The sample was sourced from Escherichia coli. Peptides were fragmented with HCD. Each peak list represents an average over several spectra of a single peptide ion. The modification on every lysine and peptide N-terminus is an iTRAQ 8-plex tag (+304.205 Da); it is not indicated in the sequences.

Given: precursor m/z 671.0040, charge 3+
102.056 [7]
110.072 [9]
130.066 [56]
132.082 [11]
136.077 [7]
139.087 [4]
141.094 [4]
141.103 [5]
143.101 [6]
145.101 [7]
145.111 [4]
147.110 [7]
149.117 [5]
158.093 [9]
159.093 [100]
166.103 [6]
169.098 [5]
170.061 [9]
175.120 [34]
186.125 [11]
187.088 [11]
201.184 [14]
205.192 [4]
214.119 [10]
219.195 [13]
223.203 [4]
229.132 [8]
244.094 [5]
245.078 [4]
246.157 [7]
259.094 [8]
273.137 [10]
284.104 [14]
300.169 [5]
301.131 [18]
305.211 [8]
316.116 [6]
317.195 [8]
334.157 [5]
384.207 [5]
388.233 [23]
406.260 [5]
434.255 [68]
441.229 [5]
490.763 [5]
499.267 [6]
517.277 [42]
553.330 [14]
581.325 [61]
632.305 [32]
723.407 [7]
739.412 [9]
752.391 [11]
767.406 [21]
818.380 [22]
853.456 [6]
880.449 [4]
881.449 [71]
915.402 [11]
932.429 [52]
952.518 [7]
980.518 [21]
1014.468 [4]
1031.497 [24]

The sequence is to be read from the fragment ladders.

For the precursor at m/z 671.0040 in charge state 3+, the neutral mass is 2009.990 Da.

The y series goes from the C-terminus, and its starting value is water plus a proton (19.018):
y1 175.120: +156.102 = R
y2 246.157: +71.037 = A
y3 317.195: +71.038 = A
y4 388.233: +71.038 = A
y5 517.277: +129.044 = E
y6 632.305: +115.028 = D
y7 818.380: +186.075 = W
y8 932.429: +114.049 = N
y9 1031.497: +99.068 = V
From the final y ion to the whole peptide (MH+): 979.50 = residues left unassigned

b-ion series, N-terminus onward, starting at 1.007 (a proton):
b1 434.255: +433.248 = E with the terminal +304.21
b2 581.325: +147.070 = F
b3 767.406: +186.081 = W
b4 881.449: +114.043 = N
b5 980.518: +99.069 = V

The matched peptide is EFWNVVNWDEAAAR, calculated mass 2009.990 Da.

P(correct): 99%
Identified fragments: [(159.09, "imm. W"), (881.45, "b(4)"), (434.26, "b(1)"), (581.33, "b(2)"), (932.43, "y(8)"), (517.28, "y(5)"), (175.12, "y(1)"), (632.31, "y(6)"), (1031.50, "y(9)"), (388.23, "y(4)"), (818.38, "y(7)"), (767.41, "b(3)"), (980.52, "b(5)"), (301.13, "int WN"), (553.33, "a(2)"), (915.40, "y(8)-NH3"), (186.13, "int NV-CO"), (214.12, "int NV"), (273.14, "int WN-CO"), (158.09, "y(1)-NH3"), (739.41, "a(3)"), (305.21, "intact tag"), (317.20, "y(3)"), (229.13, "y(2)-NH3"), (102.06, "imm. E"), (952.52, "a(5)"), (246.16, "y(2)"), (316.12, "int DEA"), (853.46, "a(4)"), (499.27, "y(5)-H2O"), (334.16, "int FW"), (406.26, "a(1)"), (300.17, "y(3)-NH3"), (245.08, "int DE"), (1014.47, "y(9)-NH3")]